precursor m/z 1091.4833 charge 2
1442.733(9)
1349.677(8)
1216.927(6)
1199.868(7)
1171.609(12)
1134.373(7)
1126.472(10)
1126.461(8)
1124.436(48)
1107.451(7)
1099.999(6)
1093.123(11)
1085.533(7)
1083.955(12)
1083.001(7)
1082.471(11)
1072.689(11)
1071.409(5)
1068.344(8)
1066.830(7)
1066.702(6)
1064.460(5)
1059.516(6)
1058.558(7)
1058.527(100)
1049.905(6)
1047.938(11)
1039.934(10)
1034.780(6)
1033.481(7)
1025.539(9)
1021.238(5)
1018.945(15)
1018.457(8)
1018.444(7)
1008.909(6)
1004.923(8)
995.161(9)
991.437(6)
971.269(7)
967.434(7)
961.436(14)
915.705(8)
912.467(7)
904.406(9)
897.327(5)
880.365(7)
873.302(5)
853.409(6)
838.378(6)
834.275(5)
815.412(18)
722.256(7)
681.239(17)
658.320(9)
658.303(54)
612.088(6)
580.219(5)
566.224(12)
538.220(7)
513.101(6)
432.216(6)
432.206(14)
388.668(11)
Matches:
1. FTDDSDSENLPFRPEGLDQ (0.99)
Mods: none | Error: +1.0 ppm | Share of listed intensity explained: 43% | Bond coverage: 9 of 18 | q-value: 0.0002 | Protein match: Peptide YY (Pyy, Q9EPS2) | Location: 79-97 | Species: Mus musculus | Observed mass: 2180.952 Da | Order taken from the database: F1-T2, D3-D6, S7-E8, P11-R13, P14-E15, L17-D18
Assignments: 1058.53: y9, 658.30: y6, 1124.44: b10, 681.24: b6, 1018.95: b18^2+ iso1, 432.21: y4, 1171.61: y10, 1082.47: p-18^2+, 904.41: b16^2+, 1018.44: b18^2+, 967.43: y17^2+, 897.33: b8

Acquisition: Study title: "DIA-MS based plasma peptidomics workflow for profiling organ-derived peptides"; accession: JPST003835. Sample source (organism): Mus musculus. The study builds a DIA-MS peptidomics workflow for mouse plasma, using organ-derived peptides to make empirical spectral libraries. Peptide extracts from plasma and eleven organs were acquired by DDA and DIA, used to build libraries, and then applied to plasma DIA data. Sample details: material: pancreas; extract: endogenous peptide extract. Protease: none. Mass spectrometer used: timsTOF HT.